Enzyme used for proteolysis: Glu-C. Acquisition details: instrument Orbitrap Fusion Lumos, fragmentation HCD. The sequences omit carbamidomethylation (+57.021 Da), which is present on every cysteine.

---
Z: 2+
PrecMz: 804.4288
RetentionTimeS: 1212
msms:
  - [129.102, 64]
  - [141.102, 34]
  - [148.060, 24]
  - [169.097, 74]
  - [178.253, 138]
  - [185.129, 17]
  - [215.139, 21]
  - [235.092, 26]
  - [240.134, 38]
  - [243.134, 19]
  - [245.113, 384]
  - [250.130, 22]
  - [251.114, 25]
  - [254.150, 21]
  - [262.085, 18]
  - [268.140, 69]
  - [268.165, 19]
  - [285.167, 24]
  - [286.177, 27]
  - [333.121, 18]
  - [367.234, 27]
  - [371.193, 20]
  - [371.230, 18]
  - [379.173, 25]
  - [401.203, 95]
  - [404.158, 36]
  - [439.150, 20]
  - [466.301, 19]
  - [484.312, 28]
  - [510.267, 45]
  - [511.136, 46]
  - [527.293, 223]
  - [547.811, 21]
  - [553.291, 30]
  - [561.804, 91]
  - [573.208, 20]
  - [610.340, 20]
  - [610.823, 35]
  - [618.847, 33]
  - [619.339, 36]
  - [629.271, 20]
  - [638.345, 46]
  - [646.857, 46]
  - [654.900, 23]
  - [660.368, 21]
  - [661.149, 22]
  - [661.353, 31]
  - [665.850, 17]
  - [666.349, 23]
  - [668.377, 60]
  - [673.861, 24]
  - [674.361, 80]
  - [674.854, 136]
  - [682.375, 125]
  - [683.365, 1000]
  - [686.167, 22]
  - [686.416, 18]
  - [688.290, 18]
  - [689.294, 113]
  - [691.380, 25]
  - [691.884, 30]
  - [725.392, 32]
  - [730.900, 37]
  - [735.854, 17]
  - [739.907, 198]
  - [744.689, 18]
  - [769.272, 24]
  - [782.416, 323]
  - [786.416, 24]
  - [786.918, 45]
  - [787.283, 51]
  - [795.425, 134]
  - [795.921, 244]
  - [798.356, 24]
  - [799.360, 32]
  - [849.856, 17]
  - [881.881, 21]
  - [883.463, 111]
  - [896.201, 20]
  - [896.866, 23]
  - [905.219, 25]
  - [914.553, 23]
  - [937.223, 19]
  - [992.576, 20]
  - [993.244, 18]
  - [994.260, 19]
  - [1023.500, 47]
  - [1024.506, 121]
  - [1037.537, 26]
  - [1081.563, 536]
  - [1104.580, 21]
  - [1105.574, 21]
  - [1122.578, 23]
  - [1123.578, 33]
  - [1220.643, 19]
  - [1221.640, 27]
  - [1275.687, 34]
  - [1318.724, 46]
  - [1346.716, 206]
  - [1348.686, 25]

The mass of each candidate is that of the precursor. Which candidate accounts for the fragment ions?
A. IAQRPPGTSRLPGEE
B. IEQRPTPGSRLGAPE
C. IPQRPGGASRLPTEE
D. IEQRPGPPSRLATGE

Choice B, IEQRPTPGSRLGAPE. Count of matched b and y ions: 3 for A, 15 for B, 2 for C and 8 for D.

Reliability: high, 99%
Ion assignments: 148.060 y1 +E, 245.113 y2 +P, 786.416 y8, 883.463 y9 +P, 1081.563 y11 +PT, 619.339 y12++ +R, 683.365 y13++ +Q, 243.134 b2 +IE, 371.193 b3 +Q, 527.293 b4 +R, 725.392 b6 +PT, 561.804 b10++, 646.857 b12++ +LG, 682.375 b13++ +A, 730.900 b14++ +P, 1220.643 y12-NH3, 610.823 y12-NH3++, 1348.686 y13-NH3, 674.361 y13-H2O++, 674.854 y13-NH3++, 510.267 b4-NH3, 1104.580 b10-H2O, 1105.574 b10-NH3, 553.291 b10-NH3++, 1275.687 b12-NH3, 638.345 b12-NH3++, 1346.716 b13-NH3, 673.861 b13-NH3++, 215.139 a2, 795.425 precursor-H2O++, 795.921 precursor-NH3++, 141.102 int(AP-CO), 169.097 int(AP), 285.167 int(QR), 1221.640 y12-NH3 M+1